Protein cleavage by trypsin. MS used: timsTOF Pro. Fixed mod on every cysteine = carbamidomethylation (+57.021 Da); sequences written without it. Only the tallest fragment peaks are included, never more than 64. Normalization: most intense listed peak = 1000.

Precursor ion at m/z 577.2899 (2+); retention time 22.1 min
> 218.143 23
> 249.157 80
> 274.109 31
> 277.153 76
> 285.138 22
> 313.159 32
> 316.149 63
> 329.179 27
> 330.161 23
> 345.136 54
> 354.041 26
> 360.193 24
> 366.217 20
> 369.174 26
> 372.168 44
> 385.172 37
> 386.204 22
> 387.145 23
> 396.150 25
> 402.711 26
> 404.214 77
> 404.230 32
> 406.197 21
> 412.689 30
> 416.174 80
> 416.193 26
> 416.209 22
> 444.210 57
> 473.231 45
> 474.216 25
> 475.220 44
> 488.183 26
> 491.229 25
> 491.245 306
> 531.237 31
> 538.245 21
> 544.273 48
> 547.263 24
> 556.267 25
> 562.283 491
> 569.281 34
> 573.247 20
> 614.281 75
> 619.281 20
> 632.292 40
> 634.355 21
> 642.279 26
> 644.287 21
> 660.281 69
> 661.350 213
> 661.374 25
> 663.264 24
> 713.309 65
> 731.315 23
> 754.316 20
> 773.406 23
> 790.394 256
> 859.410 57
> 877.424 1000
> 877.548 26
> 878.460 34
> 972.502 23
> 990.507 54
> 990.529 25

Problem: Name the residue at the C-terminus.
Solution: Lysine, symbol K.

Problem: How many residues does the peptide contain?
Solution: 11 residues long.

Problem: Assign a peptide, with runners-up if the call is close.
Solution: YLSEVASGEAK
Chance of being right: 99%
Other candidates: nothing close

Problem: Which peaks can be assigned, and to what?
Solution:
mz,ion
249.157,a2
277.153,b2
316.149,internal SEV
329.179,y3-H2O
330.161,y3-NH3
386.204,y4-H2O
404.214,y4
473.231,y5-H2O
474.216,y5-NH3
475.220,b4-H2O
491.245,y5
544.273,y6-H2O
562.283,y6
661.350,y7
790.394,y8
859.410,y9-H2O
877.424,y9
972.502,y10-H2O
990.507,y10

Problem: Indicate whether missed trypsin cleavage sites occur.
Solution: Zero.

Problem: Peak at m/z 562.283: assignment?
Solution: m/z 562.283 is identified as y6, representing the last 6 residues (ASGEAK), charge 1+.

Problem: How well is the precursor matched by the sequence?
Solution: Compared with the calculated m/z (577.2904), the error amounts to -0.9 ppm.